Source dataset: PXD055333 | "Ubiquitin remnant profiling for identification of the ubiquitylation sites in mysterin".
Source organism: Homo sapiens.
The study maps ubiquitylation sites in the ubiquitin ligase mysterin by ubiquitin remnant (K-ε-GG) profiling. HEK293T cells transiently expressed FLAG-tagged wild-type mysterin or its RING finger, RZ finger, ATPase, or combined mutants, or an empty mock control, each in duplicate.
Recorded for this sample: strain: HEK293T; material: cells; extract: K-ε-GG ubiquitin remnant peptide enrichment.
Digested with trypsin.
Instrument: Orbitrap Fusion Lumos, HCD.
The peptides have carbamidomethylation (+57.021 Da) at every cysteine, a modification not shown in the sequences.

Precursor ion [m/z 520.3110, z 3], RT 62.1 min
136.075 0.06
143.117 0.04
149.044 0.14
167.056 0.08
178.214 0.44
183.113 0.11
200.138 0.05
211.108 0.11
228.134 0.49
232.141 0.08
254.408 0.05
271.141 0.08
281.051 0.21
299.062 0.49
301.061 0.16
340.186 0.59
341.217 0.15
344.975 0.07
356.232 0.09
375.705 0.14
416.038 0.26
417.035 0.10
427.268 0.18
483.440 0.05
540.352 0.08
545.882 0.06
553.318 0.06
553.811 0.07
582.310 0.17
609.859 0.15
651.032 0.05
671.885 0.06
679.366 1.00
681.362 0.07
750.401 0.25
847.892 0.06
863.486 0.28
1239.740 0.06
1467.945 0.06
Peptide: LNILK[GG]LAPGGHVGR [firm]
Elemental formula: C69H119N23O18
Monoisotopic mass: 1557.9103 Da
Precursor mass error: +0.5 ppm
Share of listed intensity explained: 58%
Protein match: Large ribosomal subunit protein uL4 (RPL4, P36578)
Protein positions: 235-248
Neutral mass: 1557.911 Da
Annotation: y2+ 232.141, y6+ 582.310, y7+ 679.366, y7++ 340.186, y8+ 750.401, y8++ 375.705, y9+ 863.486, y10++ 553.318, y11++ 609.859, b2+ 228.134, b3+ 341.217, b2-NH3+ 211.108, a2+ 200.138, internal-LK[GG] 356.232, internal-K[GG]LA 427.268, internal-LK[GG]LA 540.352